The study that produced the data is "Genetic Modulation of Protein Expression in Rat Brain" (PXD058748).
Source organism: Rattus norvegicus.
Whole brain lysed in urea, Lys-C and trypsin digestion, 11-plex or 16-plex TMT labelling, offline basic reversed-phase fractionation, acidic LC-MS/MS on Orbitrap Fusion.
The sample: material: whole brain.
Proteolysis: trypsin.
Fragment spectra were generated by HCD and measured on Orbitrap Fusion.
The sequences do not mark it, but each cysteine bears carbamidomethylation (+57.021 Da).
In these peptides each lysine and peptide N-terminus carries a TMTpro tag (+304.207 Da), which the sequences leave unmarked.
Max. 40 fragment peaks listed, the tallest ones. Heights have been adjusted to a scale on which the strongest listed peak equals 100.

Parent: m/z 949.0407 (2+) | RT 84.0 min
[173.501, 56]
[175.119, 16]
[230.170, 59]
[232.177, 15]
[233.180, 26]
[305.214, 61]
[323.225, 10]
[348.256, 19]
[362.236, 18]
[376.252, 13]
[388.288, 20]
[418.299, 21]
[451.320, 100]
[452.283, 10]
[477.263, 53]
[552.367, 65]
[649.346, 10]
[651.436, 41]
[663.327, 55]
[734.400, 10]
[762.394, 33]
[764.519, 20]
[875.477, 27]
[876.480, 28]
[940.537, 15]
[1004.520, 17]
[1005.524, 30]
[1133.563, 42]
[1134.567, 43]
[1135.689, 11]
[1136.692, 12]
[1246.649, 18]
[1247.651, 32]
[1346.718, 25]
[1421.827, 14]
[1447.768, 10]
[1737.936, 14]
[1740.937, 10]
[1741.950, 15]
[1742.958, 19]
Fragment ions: {"451.320": "y1 +K", "552.367": "y2 +T", "651.436": "y3 +V", "764.519": "y4 +I", "1135.689": "y7 +LEE", "362.236": "b1 +G", "477.263": "b2 +D", "663.327": "b4 +GE", "762.394": "b5 +V", "875.477": "b6 +L", "1004.520": "b7 +E", "1133.563": "b8 +E", "1246.649": "b9 +I", "734.400": "a5", "940.537": "parent-NH3 2+", "305.214": "cleaved tag", "876.480": "b6 isotope", "1134.567": "b8 isotope", "1136.692": "y7 isotope"}
Peptide: GDGEVLEEIVTK (confident, 99%)
Cleavages seen: 10 of 11
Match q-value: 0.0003
Species: Rattus norvegicus
Neutral mass: 1896.067 Da
Stretches of unproven order: G3-E4